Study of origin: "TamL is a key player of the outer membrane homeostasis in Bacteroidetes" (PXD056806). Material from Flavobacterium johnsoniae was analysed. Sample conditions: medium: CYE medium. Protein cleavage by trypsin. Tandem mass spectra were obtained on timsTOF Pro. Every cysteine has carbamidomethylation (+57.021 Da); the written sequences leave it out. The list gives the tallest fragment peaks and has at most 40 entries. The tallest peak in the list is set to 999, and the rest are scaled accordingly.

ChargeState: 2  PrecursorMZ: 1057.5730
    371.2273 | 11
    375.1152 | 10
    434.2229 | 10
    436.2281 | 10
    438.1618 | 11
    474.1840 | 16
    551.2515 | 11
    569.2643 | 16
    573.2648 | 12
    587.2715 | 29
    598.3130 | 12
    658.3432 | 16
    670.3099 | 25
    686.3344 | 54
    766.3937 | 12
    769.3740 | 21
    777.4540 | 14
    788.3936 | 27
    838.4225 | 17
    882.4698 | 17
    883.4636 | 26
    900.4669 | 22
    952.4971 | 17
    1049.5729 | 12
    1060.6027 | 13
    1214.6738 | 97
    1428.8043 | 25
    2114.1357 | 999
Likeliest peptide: VLDDSGVTIPGANVTLKETGK, probability 90%
Formula: C91H156N24O33
Monoisotopic mass: 2113.1267 Da
Precursor mass error: +2.3 ppm
Matched intensity: 82%
From protein: Outer membrane receptor proteins, mostly Fe transport (SAMN05444388_101690, A0A1M5H4G5)
Residues whose order the peaks leave open: V1-G6, T8-I9, P10-G11, A12-K17, E18-K21
Interpreted peaks:
434.2229 y4
587.2715 b6
658.3432 a7
686.3344 b7
769.3740 b8-H2O
900.4669 b9
1060.6027 y10
1214.6738 y12
1428.8043 y14
2114.1357 precursor